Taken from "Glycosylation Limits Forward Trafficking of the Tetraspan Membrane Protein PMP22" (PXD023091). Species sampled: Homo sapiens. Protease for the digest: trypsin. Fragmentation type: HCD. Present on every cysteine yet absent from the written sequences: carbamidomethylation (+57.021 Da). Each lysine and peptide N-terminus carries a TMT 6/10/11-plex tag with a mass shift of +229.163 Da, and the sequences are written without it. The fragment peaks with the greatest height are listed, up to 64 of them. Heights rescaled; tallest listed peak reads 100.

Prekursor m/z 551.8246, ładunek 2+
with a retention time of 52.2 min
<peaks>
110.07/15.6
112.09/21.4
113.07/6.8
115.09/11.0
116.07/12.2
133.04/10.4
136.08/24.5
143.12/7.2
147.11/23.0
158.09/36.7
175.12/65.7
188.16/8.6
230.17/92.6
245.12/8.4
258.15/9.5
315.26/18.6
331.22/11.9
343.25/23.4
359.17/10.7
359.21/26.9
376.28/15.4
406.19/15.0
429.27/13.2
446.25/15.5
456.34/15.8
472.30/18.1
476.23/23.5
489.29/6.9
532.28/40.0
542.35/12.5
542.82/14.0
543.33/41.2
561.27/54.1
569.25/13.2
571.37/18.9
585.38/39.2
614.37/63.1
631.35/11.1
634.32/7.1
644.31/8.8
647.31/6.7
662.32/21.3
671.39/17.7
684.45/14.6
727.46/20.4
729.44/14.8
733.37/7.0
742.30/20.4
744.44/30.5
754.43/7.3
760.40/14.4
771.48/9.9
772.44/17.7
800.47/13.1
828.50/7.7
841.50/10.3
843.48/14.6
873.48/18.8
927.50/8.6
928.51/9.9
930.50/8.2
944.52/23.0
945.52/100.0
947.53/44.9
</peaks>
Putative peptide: ELAALNSR
Probability: 99%
Runners-up: none found
Calculated mass: 1101.6345 Da
Mass error: +0.1 ppm
Matched intensity: 36%
Cleavages seen: 7 of 7
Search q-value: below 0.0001
From protein: Ubinuclein-1 (UBN1, Q9NPG3)
Taxon: Homo sapiens
Observed mass: 1101.635 Da
Order not shown by the fragments: none
Assignments: y1 = 175.12 | y6 = 631.35 | y7 = 744.44 | b1 = 359.21 | b2 = 472.30 | b3 = 543.33 | b4 = 614.37 | b5 = 727.46 | b6 = 841.50 | y1-NH3 = 158.09 | y2-NH3 = 245.12 | y3-NH3 = 359.17 | a1 = 331.22 | prec-H2O(2+) = 542.82 | imm. R-NH3 = 112.09 | whole tag = 230.17